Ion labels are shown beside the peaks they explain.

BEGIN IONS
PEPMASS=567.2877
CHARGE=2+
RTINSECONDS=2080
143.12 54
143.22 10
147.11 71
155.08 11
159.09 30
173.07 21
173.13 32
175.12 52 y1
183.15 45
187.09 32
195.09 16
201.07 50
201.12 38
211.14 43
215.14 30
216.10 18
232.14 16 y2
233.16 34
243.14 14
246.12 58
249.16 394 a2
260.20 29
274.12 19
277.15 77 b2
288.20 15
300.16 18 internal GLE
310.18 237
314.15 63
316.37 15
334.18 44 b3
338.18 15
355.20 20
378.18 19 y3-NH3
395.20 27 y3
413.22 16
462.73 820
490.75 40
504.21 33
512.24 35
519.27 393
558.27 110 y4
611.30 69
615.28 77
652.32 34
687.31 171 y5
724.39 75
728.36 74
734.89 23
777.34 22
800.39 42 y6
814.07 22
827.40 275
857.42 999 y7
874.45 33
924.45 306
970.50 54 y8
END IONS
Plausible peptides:
  YIGLEYYGR (confident)
Elemental formula: C54H76N12O15; Mass error: +4.9 ppm; Intensity explained: 38%; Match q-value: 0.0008; Precursor neutral mass: 1132.561 Da; Residues the ladder does not order: none

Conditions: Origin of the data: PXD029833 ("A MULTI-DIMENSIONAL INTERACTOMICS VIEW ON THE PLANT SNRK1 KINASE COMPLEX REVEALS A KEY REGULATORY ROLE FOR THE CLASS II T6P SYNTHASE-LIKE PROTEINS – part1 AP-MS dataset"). Organism of origin: Arabidopsis thaliana. The protease used was trypsin.